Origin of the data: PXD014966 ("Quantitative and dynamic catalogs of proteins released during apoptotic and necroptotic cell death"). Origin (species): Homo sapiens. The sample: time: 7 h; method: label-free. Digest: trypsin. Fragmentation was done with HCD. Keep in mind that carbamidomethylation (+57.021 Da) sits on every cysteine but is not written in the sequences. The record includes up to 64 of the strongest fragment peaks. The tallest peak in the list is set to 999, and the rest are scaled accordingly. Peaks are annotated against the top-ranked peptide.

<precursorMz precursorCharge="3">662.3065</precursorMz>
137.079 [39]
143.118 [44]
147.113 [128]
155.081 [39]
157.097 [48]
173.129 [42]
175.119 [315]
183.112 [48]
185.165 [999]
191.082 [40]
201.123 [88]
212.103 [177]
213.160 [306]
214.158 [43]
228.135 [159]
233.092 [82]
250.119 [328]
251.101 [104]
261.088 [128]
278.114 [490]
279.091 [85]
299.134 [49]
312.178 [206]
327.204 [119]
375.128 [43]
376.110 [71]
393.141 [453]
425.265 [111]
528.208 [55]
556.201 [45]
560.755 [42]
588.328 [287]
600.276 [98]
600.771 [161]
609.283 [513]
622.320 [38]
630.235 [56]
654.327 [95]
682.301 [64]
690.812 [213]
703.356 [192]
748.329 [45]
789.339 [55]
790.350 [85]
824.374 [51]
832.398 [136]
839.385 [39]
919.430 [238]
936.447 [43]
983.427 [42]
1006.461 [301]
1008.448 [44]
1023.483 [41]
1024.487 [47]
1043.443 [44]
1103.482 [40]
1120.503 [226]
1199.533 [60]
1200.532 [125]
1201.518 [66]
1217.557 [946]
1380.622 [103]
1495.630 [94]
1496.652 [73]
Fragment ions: 175.119 [y1 +R] | 312.178 [y2 +H] | 425.265 [y3 +I] | 588.328 [y4 +Y] | 703.356 [y5 +D] | 832.398 [y6 +E] | 919.430 [y7 +S] | 1006.461 [y8 +S] | 1120.503 [y9 +N] | 560.755 [y9^2] | 1217.557 [y10 +P] | 609.283 [y10^2] | 1380.622 [y11 +Y] | 690.812 [y11^2] | 748.329 [y12^2 +D] | 213.160 [b2 +VI] | 327.204 [b3 +N] | 1103.482 [y9-NH3] | 1200.532 [y10-NH3] | 600.276 [y10-H2O^2] | 600.771 [y10-NH3^2] | 682.301 [y11-NH3^2] | 185.165 [a2] | 212.103 [internal-PN] | 228.135 [internal-IN] | 250.119 [internal-NY-CO] | 278.114 [internal-NY] | 299.134 [internal-PNS] | 393.141 [internal-NYD] | 556.201 [internal-NYDY] | 630.235 [internal-PNSSED]
Top candidate: VINYDYPNSSEDYIHR (confident)
Mass error: +0.7 ppm | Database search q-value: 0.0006 | Precursor neutral mass: 1983.898 Da | Residues whose order the peaks leave open: V1-I2